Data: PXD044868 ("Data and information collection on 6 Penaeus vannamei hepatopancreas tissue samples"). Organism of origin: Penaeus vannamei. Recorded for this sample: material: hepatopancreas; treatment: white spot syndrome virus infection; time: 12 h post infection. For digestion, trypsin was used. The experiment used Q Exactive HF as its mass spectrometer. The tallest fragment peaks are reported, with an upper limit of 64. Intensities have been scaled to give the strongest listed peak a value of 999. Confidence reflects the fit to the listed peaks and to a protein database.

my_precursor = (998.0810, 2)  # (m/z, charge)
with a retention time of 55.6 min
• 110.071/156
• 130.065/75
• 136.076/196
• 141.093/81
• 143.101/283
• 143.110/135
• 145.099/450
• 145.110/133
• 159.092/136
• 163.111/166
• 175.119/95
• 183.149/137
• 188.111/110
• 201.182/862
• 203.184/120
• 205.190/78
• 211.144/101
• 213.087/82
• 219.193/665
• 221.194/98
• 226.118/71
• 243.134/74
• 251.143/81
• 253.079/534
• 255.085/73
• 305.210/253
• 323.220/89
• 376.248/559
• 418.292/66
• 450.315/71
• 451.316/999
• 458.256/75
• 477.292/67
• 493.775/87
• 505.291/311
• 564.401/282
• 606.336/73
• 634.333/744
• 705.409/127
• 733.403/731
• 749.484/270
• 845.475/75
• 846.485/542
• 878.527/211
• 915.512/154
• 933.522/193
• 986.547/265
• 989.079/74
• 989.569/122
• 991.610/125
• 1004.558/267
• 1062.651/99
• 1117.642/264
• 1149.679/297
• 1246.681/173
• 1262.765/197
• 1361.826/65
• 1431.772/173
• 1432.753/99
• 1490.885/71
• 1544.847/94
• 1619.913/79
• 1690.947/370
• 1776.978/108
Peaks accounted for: 451.316 [y1]; 564.401 [y2]; 749.484 [y4]; 878.527 [y5]; 991.610 [y6]; 1062.651 [y7]; 1149.679 [y8]; 1262.765 [y9]; 1361.826 [y10]; 1490.885 [y11]; 1619.913 [y12]; 376.248 [b1]; 505.291 [b2]; 634.333 [b3]; 733.403 [b4]; 846.485 [b5]; 933.522 [b6]; 1004.558 [b7]; 1117.642 [b8]; 1246.681 [b9]; 1431.772 [b11]; 1544.847 [b12]; 915.512 [b6-H2O]; 986.547 [b7-H2O]; 477.292 [a2]; 606.336 [a3]; 705.409 [a4]; 989.079 [parent-H2O^2]; 989.569 [parent-NH3^2]; 243.134 [internal-IE]
Proposed peptides:
1. (+304.21)-AEEVISAIEGQIK(+304.21): 99%
PTMs: an iTRAQ 8-plex tag on the N-terminus and an iTRAQ 8-plex tag on K13; Formula: C74[13C]14H151N21[15N]2O28; Explained intensity: 55%; Backbone bonds with an ion: 11 of 12; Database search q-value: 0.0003; Source protein: transketolase (C7M84_021151, A0A423SA92); Taxon: Penaeus vannamei; Observed mass: 1994.147 Da